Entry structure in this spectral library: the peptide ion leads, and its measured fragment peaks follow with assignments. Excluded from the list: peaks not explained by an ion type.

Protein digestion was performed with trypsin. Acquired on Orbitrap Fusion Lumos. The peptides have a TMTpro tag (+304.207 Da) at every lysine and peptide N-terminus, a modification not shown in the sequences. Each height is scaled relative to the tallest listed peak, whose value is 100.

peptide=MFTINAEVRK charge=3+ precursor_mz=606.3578
<peaks>
304.211: 8% y2^2
305.215: 57% tag ion
353.748: 87% y3^2
408.261: 13% a1
436.255: 67% b1
451.320: 60% y1
567.353: 10% y7^2
583.321: 47% b2
590.394: 47% y2-NH3
683.877: 31% b9^2
684.372: 100% b3
689.462: 28% y3-NH3
691.409: 45% y9^2
706.490: 18% y3
797.454: 49% b4
906.571: 14% y5
911.498: 34% b5
982.536: 19% b6
1003.582: 19% y6-NH3
1020.612: 56% y6
1111.582: 42% b7
1133.696: 16% y7
1234.742: 49% y8
1381.813: 46% y9
</peaks>
Confidence in the match: 0.99

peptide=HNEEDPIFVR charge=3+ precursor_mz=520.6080
<peaks>
110.071: 5% imm H
175.119: 10% y1
183.149: 6% int PI-CO
211.144: 4% int PI
219.150: 4% int FV-CO
221.640: 19% b1^2
247.144: 3% int FV
257.161: 4% y2-NH3
274.187: 3% y2
278.662: 35% b2^2
305.214: 7% tag ion
316.199: 7% y5^2
334.670: 6% b3-NH3^2
343.183: 23% b3^2
358.212: 5% int PIF
399.192: 5% b4-NH3^2
404.229: 6% y3-NH3
407.704: 5% b4^2
414.279: 11% a1
421.255: 19% y3
442.274: 37% b1
456.213: 4% b5-H2O^2
456.705: 7% b5-NH3^2
465.218: 17% b5^2
513.744: 4% b6^2
528.321: 1% a2
534.340: 13% y4
556.318: 7% b2
614.367: 3% y5-NH3
631.392: 100% y5
685.360: 2% b3
746.419: 9% y6
814.402: 2% b4
857.449: 2% y7-H2O
875.462: 8% y7
912.407: 2% b5-NH3
929.425: 4% b5
986.499: 1% y8-H2O
1004.505: 3% y8
1118.544: 3% y9
</peaks>
Confidence in the match: 0.99

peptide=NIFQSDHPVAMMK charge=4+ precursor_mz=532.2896
<peaks>
169.133: 13% int PV-CO
197.128: 9% int PV
235.118: 2% int HP
268.165: 13% int PVA
291.684: 3% y2^2
305.213: 10% tag ion
419.256: 6% b1
451.319: 100% y1
490.782: 3% y6^2
573.796: 26% b7^2
582.359: 46% y2
622.323: 12% b8^2
663.344: 7% b9-NH3^2
671.857: 19% b9^2
707.375: 28% b10^2
713.399: 13% y3
772.896: 3% b11^2
784.437: 17% y4
883.506: 4% y5
980.555: 7% y6
992.490: 2% b6-NH3
1009.525: 4% b6
1118.596: 1% a7
1119.592: 1% a7 iso1
1129.559: 3% b7-NH3
1146.582: 5% b7
</peaks>
Confidence in the match: 0.99

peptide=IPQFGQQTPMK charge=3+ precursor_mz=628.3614
<peaks>
305.215: 31% tag ion
333.155: 5% int QFG
340.210: 13% y3^2
390.304: 15% a1
418.298: 100% b1
451.319: 59% y1
564.346: 25% y2-H2O
643.409: 39% b3
679.411: 62% y3
780.457: 12% y4
790.472: 8% b4
847.500: 9% b5
1204.662: 13% b8
1205.674: 15% b8 iso1
</peaks>
Confidence in the match: 0.99

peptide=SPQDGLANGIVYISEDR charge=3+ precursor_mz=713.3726
<peaks>
243.109: 18% int ANG
285.157: 7% int NGI
290.145: 17% y2
305.215: 10% tag ion
341.144: 10% int PQD
392.246: 81% b1
489.193: 10% y4-NH3
506.217: 26% y4
617.358: 36% b3
619.307: 26% y5
732.385: 27% b4
782.365: 77% y6
789.406: 100% b5
874.498: 10% a6
881.434: 82% y7
902.484: 29% b6
973.533: 11% b7
994.518: 12% y8
1051.539: 26% y9
1144.593: 10% b9
1165.584: 25% y10
1166.583: 26% y10 iso1
1236.616: 18% y11
</peaks>
Confidence in the match: 0.99

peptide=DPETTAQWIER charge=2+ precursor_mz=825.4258
<peaks>
175.119: 7% y1
304.160: 1% y2
305.214: 2% tag ion
328.149: 1% int PET
402.197: 2% int TTAQ
420.241: 25% b1
628.291: 4% int PETTAQ
646.336: 2% b3
802.420: 2% y6
816.421: 2% precursor-H2O^2
848.433: 2% b5
903.474: 2% y7
919.471: 2% b6
1004.512: 8% y8
1047.527: 4% b7
1212.606: 3% y10-H2O
1213.583: 2% y10-NH3
1230.609: 100% y10
1475.725: 1% b10
</peaks>
Confidence in the match: 0.99